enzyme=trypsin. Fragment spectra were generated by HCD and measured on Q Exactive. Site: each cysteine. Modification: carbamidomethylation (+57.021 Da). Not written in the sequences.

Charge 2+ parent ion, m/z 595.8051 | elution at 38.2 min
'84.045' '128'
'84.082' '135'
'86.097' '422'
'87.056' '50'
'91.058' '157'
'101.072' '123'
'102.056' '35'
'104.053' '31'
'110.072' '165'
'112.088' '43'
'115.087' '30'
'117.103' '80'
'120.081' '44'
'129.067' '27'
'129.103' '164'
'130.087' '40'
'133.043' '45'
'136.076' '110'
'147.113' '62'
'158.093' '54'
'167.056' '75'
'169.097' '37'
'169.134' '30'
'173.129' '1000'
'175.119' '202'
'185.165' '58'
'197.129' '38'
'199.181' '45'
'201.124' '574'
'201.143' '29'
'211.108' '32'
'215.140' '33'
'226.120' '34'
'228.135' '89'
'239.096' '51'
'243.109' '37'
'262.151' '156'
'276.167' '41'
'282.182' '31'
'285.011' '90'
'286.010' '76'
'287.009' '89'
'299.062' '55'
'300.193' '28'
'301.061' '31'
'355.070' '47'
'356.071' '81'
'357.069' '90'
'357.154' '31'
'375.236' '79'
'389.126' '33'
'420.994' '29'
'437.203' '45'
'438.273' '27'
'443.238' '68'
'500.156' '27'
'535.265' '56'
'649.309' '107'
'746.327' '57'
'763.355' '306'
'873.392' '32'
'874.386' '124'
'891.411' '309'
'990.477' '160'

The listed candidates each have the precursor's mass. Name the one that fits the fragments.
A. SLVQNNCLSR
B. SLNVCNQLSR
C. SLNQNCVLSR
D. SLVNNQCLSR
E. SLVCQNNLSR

Choice A (SLVQNNCLSR). In terms of matched b and y ions, the counts are 10 for A, 5 for B, 5 for C, 8 for D and 7 for E.

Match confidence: very strong, 99%
Identified fragments: 175.12 (y1), 262.15 (y2), 375.24 (y3), 535.27 (y4), 649.31 (y5), 763.36 (y6), 891.41 (y7), 990.48 (y8), 201.12 (b2), 300.19 (b3), 158.09 (y1-NH3), 746.33 (y6-NH3), 874.39 (y7-NH3), 437.20 (y7-H2O^2), 282.18 (b3-H2O), 173.13 (a2), 228.14 (internal VQ), 243.11 (internal QN), 357.15 (internal QNN), 389.13 (internal NNC), 84.05 (immonium Q-NH3), 86.10 (immonium L/I), 87.06 (immonium N), 101.07 (immonium Q), 112.09 (immonium R-NH3), 133.04 (immonium C(cam))